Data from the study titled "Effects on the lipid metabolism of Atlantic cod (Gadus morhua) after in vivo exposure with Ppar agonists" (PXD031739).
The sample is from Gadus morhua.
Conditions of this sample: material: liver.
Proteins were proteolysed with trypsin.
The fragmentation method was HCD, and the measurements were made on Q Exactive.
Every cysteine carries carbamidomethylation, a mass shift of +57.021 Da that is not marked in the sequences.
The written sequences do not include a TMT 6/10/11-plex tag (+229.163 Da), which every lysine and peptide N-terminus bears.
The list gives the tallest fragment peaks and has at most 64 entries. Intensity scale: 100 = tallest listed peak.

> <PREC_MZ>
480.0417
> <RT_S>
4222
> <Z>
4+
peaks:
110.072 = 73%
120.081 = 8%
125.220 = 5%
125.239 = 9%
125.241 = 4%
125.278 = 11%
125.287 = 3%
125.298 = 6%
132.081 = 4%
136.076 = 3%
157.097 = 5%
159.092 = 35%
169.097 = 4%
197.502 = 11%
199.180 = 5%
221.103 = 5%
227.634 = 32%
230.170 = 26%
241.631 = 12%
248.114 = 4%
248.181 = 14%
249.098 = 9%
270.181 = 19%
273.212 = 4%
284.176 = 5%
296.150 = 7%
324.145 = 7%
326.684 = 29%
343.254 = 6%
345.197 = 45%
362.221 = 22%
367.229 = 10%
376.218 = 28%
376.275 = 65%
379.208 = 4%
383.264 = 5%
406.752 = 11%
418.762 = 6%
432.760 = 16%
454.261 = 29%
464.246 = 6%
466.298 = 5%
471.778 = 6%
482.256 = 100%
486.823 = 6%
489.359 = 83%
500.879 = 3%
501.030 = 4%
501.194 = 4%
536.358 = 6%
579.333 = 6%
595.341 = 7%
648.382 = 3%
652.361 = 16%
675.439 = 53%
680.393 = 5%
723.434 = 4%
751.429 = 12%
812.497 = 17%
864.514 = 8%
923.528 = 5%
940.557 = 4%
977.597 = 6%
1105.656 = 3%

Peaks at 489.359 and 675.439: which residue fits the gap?
The spacing comes out at 186.080. That corresponds to tryptophan (W), residue mass 186.079.

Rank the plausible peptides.
* DHIGVLLQHWLK (prob. 99%)

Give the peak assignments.
482.256,b2
489.359,y2
110.072,imm(H)
376.275,y1
675.439,y3
345.197,b1
159.092,imm(W)
454.261,a2
326.684,b4^2
376.218,b5^2
230.170,tag ion
270.181,int. IGV
812.497,y4
432.760,b6^2
652.361,b4
751.429,b5
241.631,b2^2
406.752,y4^2
864.514,b6
296.150,int. HW-CO
324.145,int. HW
595.341,b3
977.597,b7
464.246,b2-H2O
157.097,int. GV
923.528,y5-NH3
383.264,int. IGVL
379.208,int. LQH
723.434,a5
940.557,y5
1105.656,b8

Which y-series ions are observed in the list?
y1, y2, y3, y4 and y5.

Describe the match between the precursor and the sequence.
The calculated m/z comes out at 480.0423, for an error of -1.3 ppm.

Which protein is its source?
Serine protease 59, putative (A0A8C5AZ34), residues 536 to 547; number of other genes with the same peptide: 1.

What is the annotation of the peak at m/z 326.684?
What appears at m/z 326.684 is b4^2, namely the first 4 residues (DHIG), charge 2+.